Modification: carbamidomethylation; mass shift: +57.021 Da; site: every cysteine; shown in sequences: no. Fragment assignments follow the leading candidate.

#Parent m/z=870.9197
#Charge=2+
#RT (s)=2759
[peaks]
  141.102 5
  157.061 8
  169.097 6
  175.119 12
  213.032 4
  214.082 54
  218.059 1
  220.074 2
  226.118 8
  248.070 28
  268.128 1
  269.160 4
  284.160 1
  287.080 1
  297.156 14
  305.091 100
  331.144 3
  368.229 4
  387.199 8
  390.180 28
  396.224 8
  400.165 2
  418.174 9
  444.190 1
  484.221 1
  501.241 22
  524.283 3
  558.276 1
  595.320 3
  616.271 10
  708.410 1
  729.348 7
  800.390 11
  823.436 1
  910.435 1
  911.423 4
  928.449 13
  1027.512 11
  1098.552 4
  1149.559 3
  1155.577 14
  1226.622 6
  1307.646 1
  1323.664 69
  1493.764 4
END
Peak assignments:
ion	m/z
b3	305.091
y13	1323.664
a4	390.180
b2	248.070
y4	501.241
PAGA internal	297.156
y11	1155.577
y8	928.449
y1	175.119
y7	800.390
y9	1027.512
y5	616.271
b4	418.174
y3	387.199
PAG internal	226.118
PAGAV internal	396.224
y6	729.348
PA internal	169.097
y12	1226.622
PA-CO internal	141.102
y15	1493.764
y8-NH3	911.423
y10	1098.552
PAGAVQ internal	524.283
CGL internal	331.144
a2	220.074
b4-H2O	400.165
CG internal	218.059
b3-H2O	287.080
y8-H2O	910.435
Peptide call: SCGLPAGAVQAIDNPDR
Match probability: 0.99
PTMs: only the fixed ones
Chemical formula: C71H117N23O26S
Monoisotopic mass: 1739.8261 Da
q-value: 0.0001
From protein: Gamma-glutamyl phosphate reductase (proA, Q8X7N4)
Protein positions: 165-181
Taxon: Escherichia coli

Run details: organism=Escherichia coli. Conditions of this sample: run type: fraction series; material: cells; pool: peptides of all growth temperatures (37°C and 42°C); extract: high pH reversed-phase peptide fraction. Digested with trypsin. The instrument used was Q Exactive.